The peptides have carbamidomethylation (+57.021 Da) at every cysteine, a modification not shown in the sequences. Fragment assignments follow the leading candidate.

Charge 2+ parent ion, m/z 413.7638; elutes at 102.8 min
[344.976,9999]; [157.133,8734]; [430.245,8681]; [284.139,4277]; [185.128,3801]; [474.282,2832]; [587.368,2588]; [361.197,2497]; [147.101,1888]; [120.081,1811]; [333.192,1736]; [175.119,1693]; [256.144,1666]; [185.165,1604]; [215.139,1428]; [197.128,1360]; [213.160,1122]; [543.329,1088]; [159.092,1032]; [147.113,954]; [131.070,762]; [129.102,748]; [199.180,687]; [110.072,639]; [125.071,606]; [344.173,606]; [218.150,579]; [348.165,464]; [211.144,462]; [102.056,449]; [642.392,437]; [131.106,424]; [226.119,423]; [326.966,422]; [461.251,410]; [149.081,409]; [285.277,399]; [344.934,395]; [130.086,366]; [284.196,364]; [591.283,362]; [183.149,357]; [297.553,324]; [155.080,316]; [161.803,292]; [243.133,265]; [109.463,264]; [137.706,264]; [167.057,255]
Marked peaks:
y1	147.113
y2	333.192
y3	430.245
y4	543.329
y5	642.392
b2	185.128
b3	284.196
y1-H2O	129.102
y1-NH3	130.086
a2	157.133
immonium W	159.092
What it could be:
* ALVIPWK	very high
PTMs: none
Monoisotopic mass: 825.5113 Da
Bonds covered: 5 of 6
Protein match: Ion transport domain-containing protein (CHLRE_16g655950v5, A0A2K3CT75)
Organism: Chlamydomonas reinhardtii
Precursor neutral mass: 825.513 Da
Stretches of unproven order: A1-L2

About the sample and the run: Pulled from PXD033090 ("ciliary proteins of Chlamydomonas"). The origin of the sample is Chlamydomonas reinhardtii. Conditions of this sample: strain: 21gr (CC-1690, mt+); genotype: wild type; material: cilia. The protein sample was treated with trypsin for digestion. Instrument: Q Exactive HF (fragmentation by HCD).